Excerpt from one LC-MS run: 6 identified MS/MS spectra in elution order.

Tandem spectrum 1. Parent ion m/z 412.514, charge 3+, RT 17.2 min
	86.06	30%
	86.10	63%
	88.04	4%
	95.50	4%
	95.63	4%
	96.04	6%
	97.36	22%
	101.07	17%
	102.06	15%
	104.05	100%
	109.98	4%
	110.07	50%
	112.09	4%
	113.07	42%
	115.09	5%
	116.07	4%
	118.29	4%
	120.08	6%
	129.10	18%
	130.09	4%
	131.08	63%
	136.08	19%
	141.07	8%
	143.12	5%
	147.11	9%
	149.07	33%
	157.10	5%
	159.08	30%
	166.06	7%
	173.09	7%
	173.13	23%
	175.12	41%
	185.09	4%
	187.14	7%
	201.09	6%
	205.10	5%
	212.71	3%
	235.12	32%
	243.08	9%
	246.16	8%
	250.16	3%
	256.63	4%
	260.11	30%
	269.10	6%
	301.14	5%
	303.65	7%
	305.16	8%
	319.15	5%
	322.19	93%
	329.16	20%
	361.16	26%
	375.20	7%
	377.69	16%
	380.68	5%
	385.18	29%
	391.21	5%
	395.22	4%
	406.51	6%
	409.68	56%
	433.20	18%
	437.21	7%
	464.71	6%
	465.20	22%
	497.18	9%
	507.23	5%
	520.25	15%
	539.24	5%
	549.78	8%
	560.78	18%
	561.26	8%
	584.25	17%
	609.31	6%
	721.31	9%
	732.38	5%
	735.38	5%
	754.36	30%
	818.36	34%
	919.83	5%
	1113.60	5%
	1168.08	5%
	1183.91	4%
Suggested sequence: GTMQPHM(+15.99)DFR (confident, 99%)
Labelled peaks: y1 at 175.12, y2 at 322.19, y3 at 437.21, y4 at 584.25, y5 at 721.31, y5^2 at 361.16, y6 at 818.36, y6^2 at 409.68, y8^2 at 539.24, b2 at 159.08, y2-NH3 at 305.16, y4-CH4SO at 520.25, y5-CH4SO^2 at 329.16, y6-CH4SO at 754.36, y6-CH4SO^2 at 377.69, y7-H2O^2 at 464.71, y7-NH3^2 at 465.20, b2-H2O at 141.07, a2 at 131.08, precursor-H2O^3 at 406.51, int. PH at 235.12, int. MQ at 260.11, int. PHM(+15.99)D at 497.18, Imm-D at 88.04, Imm-Q at 101.07, Imm-M at 104.05, Imm-H at 110.07, Imm-R-NH3 at 112.09, Imm-F at 120.08

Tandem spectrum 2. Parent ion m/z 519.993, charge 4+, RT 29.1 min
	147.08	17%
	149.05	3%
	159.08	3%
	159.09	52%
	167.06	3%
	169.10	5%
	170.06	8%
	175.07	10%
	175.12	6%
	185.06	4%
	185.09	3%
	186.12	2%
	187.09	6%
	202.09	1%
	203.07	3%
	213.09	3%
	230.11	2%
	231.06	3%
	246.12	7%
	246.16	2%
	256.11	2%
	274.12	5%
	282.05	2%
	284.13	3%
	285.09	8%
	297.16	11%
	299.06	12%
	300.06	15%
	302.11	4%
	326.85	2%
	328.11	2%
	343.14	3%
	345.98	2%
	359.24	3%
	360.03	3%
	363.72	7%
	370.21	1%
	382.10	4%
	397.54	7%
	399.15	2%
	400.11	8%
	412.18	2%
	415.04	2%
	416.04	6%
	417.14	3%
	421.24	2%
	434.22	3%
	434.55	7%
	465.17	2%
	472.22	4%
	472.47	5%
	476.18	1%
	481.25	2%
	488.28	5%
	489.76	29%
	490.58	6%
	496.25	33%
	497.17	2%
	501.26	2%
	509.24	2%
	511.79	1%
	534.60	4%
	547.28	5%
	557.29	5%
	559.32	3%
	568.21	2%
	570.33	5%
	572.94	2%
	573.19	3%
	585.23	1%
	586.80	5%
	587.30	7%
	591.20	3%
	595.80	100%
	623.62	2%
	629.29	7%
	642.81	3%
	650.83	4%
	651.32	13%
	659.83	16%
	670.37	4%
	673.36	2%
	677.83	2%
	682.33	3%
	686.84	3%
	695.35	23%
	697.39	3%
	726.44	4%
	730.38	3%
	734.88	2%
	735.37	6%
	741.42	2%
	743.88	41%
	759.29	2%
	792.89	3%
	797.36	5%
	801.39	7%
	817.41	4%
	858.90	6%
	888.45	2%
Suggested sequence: SSWDDPAQPDHDRPLNAR (confident, 99%)
Labelled peaks: y1 at 175.12, y2 at 246.16, y5 at 570.33, y6 at 726.44, y6^2 at 363.72, y7^2 at 421.24, y8^2 at 489.76, y8^3 at 326.85, y9^2 at 547.28, y10^2 at 595.80, y10^3 at 397.54, y11^2 at 659.83, y12^2 at 695.35, y13^2 at 743.88, y13^3 at 496.25, y14^2 at 801.39, y14^3 at 534.60, y15^2 at 858.90, y15^3 at 572.94, b2 at 175.07, b4 at 476.18, b5 at 591.20, b7 at 759.29, y8-NH3^2 at 481.25, y10-H2O^2 at 586.80, y10-NH3^2 at 587.30, y11-H2O^2 at 650.83, y11-NH3^2 at 651.32, y12-NH3^2 at 686.84, y13-H2O^2 at 734.88, y13-NH3^2 at 735.37, y14-NH3^2 at 792.89, b3-H2O at 343.14, b5-H2O at 573.19, a2 at 147.08, int. PA at 169.10, int. DP-CO at 185.09, int. DD-CO at 203.07, int. DP at 213.09, int. DD at 231.06, int. SW-CO at 246.12, int. SW-H2O at 256.11, int. SW at 274.12, int. PAQ at 297.16, int. WD at 302.11, int. DDP at 328.11, int. DDPA at 399.15, int. DPAQ at 412.18, int. WDD at 417.14, int. PDHD at 465.17, Imm-W at 159.09

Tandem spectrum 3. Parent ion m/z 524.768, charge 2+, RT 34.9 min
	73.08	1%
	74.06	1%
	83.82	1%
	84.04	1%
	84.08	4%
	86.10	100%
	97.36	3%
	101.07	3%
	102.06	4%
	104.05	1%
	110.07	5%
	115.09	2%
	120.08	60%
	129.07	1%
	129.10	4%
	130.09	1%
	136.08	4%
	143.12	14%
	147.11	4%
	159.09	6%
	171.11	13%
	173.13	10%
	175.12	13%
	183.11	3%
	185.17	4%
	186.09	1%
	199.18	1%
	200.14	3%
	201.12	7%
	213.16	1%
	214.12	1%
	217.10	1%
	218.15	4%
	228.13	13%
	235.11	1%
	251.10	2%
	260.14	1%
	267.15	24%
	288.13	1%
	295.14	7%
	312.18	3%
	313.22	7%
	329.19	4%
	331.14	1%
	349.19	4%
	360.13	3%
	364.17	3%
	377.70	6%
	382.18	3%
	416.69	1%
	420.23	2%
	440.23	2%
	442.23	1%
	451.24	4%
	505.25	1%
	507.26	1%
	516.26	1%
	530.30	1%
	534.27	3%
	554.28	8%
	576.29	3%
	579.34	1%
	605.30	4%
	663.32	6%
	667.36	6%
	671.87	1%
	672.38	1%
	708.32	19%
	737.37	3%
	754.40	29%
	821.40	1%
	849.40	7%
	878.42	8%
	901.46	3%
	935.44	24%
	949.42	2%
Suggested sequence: IGGICANAMAK (probable, 90%)
Labelled peaks: y1 at 147.11, y2 at 218.15, y3 at 349.19, y4 at 420.23, y5 at 534.27, y6 at 605.30, y7 at 708.32, y8 at 821.40, y9 at 878.42, y10 at 935.44, b2 at 171.11, b3 at 228.13, y1-H2O at 129.10, y1-NH3 at 130.09, y2-NH3 at 201.12, a2 at 143.12, a3 at 200.14, int. AN at 186.09, int. IC at 217.10, int. GGIC at 331.14, int. CANA at 360.13, Imm-K-NH3 at 84.08, Imm-L/I at 86.10, Imm-M at 104.05

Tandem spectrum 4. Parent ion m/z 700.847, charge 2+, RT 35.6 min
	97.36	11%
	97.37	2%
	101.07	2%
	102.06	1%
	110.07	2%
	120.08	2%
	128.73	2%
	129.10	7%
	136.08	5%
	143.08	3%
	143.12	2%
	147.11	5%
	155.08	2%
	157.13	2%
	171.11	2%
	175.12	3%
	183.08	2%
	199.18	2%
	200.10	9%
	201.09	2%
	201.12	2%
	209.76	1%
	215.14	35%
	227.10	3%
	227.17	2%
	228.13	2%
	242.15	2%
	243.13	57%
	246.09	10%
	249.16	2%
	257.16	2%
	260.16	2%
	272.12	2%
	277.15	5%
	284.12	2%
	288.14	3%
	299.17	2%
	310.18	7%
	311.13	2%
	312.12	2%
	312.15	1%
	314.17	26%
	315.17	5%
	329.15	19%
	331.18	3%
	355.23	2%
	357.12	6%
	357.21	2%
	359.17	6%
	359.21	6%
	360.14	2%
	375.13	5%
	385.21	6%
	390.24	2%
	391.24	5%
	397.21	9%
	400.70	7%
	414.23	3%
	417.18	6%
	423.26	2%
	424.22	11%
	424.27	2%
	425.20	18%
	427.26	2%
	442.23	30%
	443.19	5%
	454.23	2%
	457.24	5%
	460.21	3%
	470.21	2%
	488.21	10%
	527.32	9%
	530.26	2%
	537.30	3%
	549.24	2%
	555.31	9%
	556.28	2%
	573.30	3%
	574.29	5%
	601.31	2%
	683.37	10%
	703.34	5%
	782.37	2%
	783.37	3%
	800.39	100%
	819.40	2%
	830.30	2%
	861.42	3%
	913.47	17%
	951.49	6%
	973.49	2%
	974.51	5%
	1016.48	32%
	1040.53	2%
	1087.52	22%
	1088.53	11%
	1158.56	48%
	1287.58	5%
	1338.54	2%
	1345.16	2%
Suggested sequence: IEAACLPENTPSR (probable, 90%)
Labelled peaks: y1 at 175.12, y3 at 359.21, y5 at 574.29, y6 at 703.34, y7 at 800.39, y7^2 at 400.70, y8 at 913.47, y8^2 at 457.24, y9 at 1016.48, y10 at 1087.52, y11 at 1158.56, b2 at 243.13, b3 at 314.17, b4 at 385.21, b5 at 488.21, y5-H2O at 556.28, y7-NH3 at 783.37, b5-H2O at 470.21, a2 at 215.14, a4 at 357.21, int. AA at 143.08, int. EA-H2O at 183.08, int. EA at 201.09, int. PE at 227.10, int. AAC at 246.09, int. EAA at 272.12, int. ACL at 288.14, int. EAAC at 375.13, int. CLPE at 443.19, int. LPEN at 454.23, Imm-E at 102.06

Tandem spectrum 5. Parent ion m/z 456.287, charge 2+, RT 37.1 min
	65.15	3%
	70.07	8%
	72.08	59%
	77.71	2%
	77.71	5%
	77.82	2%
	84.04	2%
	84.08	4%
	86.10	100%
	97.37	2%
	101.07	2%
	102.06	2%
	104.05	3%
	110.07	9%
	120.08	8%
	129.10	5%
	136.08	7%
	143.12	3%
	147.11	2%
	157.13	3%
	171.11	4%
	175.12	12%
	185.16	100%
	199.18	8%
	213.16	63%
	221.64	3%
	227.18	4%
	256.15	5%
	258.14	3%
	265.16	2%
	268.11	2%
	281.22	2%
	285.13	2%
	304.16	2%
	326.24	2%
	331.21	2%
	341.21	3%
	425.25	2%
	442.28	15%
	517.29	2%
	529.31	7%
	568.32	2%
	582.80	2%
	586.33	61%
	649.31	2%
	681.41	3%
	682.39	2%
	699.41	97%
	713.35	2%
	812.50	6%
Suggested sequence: VLLGSPAVR (confident, 99%)
Labelled peaks: y1 at 175.12, y4 at 442.28, y4^2 at 221.64, y5 at 529.31, y5^2 at 265.16, y6 at 586.33, y7 at 699.41, y8 at 812.50, b2 at 213.16, b3 at 326.24, y4-NH3 at 425.25, y5-H2O^2 at 256.15, y6-H2O at 568.32, y7-H2O at 681.41, y7-NH3 at 682.39, y7-H2O^2 at 341.21, a2 at 185.16, int. LG-CO at 143.12, int. LG at 171.11, int. LL-CO at 199.18, int. LL at 227.18, int. LGS at 258.14, Imm-P at 70.07, Imm-V at 72.08, Imm-L/I at 86.10

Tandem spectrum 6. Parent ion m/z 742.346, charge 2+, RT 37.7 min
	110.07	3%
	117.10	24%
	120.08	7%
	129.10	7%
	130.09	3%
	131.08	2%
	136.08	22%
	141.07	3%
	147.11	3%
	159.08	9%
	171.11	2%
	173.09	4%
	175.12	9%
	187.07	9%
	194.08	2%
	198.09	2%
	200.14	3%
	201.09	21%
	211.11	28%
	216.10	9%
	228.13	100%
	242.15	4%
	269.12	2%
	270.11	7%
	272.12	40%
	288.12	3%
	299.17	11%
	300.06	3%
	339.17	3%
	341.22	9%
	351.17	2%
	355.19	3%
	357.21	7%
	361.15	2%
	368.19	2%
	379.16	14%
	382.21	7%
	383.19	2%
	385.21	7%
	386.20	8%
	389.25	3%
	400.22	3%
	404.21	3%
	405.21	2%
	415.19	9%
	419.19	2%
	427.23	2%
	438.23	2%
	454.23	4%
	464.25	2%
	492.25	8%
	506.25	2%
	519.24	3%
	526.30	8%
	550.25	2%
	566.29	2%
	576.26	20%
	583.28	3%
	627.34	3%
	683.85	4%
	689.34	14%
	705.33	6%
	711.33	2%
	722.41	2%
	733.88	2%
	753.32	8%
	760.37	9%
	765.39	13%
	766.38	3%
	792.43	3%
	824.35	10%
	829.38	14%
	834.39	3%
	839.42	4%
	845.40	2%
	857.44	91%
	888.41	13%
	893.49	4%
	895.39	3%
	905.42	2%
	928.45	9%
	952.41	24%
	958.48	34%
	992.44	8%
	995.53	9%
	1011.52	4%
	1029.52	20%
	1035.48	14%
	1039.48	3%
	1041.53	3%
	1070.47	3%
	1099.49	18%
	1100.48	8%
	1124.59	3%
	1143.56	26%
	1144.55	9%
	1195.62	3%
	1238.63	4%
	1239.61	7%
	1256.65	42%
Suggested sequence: AEALFGAASNM(+15.99)TER (confident, 99%)
Labelled peaks: y1 at 175.12, y3 at 405.21, y6 at 753.32, y7 at 824.35, y8 at 895.39, y9 at 952.41, y10 at 1099.49, y10^2 at 550.25, b2 at 201.09, b3 at 272.12, b4 at 385.21, y9-CH4SO at 888.41, y10-CH4SO at 1035.48, a2 at 173.09, a4 at 357.21, Imm-F at 120.08
Further peaks fit a co-eluting peptide: VQLNATPALGDEQK (2+, m/z 742.39): y1 at 147.11, b2 at 228.13, b3 at 341.22, y3 at 404.21, y4 at 519.24, b5 at 526.30, y5 at 576.26, b6 at 627.34, y6 at 689.34, y8 at 857.44, y9 at 958.48, y10 at 1029.52, y11 at 1143.56, y12 at 1256.65

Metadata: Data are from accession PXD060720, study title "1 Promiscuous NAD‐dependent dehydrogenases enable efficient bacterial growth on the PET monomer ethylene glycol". Taxon: Paracoccus denitrificans SD1. Cell pellets lysed in detergent with heat and sonication, reduced (TCEP), alkylated (iodoacetamide), SP3 cleanup and tryptic digest, C18 desalting; nanoLC C18 reversed-phase, Orbitrap, data-independent acquisition. Conditions of this sample: material: cells. Enzymatic digestion was performed using trypsin. Run on Orbitrap Exploris 480, fragmented with HCD.